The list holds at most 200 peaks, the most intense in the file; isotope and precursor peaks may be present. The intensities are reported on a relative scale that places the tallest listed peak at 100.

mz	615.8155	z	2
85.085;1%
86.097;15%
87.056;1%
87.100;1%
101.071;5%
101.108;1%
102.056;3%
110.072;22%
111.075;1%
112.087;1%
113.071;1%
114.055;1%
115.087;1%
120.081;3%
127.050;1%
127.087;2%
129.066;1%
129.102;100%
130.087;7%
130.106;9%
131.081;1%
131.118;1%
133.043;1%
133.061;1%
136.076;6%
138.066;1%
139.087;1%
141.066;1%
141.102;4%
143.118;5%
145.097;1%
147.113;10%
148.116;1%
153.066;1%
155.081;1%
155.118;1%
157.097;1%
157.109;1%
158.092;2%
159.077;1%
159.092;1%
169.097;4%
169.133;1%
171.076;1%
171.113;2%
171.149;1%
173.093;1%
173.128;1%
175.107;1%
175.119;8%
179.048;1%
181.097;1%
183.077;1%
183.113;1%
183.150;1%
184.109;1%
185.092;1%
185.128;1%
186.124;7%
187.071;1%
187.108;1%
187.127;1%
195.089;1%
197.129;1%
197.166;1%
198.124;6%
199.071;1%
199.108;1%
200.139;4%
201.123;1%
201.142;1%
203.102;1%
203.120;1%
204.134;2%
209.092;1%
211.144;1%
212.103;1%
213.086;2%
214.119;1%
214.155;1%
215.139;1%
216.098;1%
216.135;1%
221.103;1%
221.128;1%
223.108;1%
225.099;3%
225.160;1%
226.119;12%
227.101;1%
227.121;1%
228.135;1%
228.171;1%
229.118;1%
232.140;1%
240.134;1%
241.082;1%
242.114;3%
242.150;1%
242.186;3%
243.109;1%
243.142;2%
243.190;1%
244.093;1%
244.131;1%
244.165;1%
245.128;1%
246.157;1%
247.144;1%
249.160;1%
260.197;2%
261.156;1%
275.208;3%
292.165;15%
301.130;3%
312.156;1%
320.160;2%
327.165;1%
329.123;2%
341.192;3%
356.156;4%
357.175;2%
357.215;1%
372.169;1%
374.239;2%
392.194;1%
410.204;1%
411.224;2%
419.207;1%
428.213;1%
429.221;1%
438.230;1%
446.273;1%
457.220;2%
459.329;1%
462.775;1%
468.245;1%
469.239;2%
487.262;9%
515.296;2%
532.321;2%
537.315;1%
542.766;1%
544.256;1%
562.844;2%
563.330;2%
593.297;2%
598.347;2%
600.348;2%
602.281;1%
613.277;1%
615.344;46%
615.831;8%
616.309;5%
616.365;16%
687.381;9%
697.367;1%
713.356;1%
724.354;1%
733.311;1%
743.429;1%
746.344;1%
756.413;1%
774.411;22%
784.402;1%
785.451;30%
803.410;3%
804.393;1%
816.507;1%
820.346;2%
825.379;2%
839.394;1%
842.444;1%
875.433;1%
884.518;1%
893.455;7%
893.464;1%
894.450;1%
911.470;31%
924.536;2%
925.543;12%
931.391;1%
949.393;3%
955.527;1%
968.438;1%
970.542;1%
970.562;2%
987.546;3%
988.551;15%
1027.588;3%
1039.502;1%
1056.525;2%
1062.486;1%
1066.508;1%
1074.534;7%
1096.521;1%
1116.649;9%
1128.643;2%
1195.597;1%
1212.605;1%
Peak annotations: y1 +R (175.119), y2 +G (232.140), y5 +PAS (487.262), y6 +L (600.348), y7 +S (687.381), y8 +S (774.411), y9 +H (911.470), y10 +Y (1074.534), b1 +[Carbamidomethyl]-V (157.097), b2 +Y (320.160), b3 +H (457.220), b4 +S (544.256), y1-H2O (157.109), y1-NH3 (158.092), y9-H2O (893.455), b5-H2O (613.277), a1 (129.102), a2 (292.165), a3 (429.221), int(AS-CO) (131.081), int(AS-H2O) (141.066), int(PA-CO) (141.102), int(AS) (159.077), int(PA) (169.097), int(SL-CO) (173.128), int(SL-H2O) (183.113), int(LP-CO) (183.150), int(SL) (201.123), int(LP) (211.144), int(ASG) (216.098), int(HS) (225.099), int(YH) (301.130), Imm-L/I (86.097), Imm-H (110.072), Imm-R-NH3 (112.087), Imm-Y (136.076), Imm-L/I isotope (87.100), Imm-H isotope (111.075), a1 isotope (130.106)
First choice: [Carbamidomethyl]-VYHSSLPASGR 0.85
Modifications: carbamidomethylation on the N-terminus; Molecular formula: C53H83N17O17; Monoisotopic mass: 1229.6153 Da; Intensity explained: 46%; Backbone bonds with an ion: 8 of 10; Protein match: Tapasin (Tapbp, Q9R233); Species: Mus musculus; Precursor neutral mass: 1229.616 Da; Order not fixed by the main ion series: P7-S9

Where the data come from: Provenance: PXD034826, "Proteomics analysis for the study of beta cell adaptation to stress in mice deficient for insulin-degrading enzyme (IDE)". Organism of origin: Mus musculus. Islets (~100 per mouse) lysed in RIPA, ethanol-precipitated, reduced/alkylated (TCEP/CAA), trypsin digested; nanoLC on 50 cm C18 column, 180 min gradient, Q Exactive Plus, top-10 data-dependent HCD, triplicate injections. Experimental condition: strain: NOD; material: pancreatic islets. The sample was digested using trypsin. Multiply charged fragments may be listed at their singly charged m/z, since the data were charge-deconvoluted.